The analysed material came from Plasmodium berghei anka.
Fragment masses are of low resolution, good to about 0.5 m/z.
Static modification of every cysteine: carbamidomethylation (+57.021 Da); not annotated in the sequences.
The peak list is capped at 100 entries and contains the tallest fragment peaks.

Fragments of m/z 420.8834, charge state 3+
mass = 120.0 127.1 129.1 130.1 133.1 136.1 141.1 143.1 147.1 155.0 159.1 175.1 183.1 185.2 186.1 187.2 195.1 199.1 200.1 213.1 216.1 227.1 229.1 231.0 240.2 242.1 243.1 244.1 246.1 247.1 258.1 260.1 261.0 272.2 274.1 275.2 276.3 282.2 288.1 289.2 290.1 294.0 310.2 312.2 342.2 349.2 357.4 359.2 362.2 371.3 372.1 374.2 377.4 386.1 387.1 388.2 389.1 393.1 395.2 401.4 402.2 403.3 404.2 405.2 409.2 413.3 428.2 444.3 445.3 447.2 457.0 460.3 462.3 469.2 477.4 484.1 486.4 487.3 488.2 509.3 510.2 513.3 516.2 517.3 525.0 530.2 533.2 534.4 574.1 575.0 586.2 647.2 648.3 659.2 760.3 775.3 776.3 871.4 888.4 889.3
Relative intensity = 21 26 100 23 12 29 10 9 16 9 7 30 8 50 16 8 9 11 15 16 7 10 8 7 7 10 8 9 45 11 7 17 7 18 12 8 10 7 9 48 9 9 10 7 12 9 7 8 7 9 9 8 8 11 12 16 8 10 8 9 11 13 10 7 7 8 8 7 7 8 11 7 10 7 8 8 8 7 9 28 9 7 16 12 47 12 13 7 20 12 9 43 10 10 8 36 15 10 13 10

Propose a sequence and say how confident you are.
LVCLKNEDNR (0.99)

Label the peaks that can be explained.
y1 at 175.1 | y2 at 289.2 | y3 at 404.2 | y4 at 533.2 | y5 at 647.2 | y6 at 775.3 | y6++ at 388.2 | y7 at 888.4 | y8++ at 525.0 | b2 at 213.1 | y3-H2O at 386.1 | y3-NH3 at 387.1 | b2-H2O at 195.1 | a2 at 185.2 | y5 M+1 at 648.3 | y6 M+1 at 776.3

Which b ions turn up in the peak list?
b2.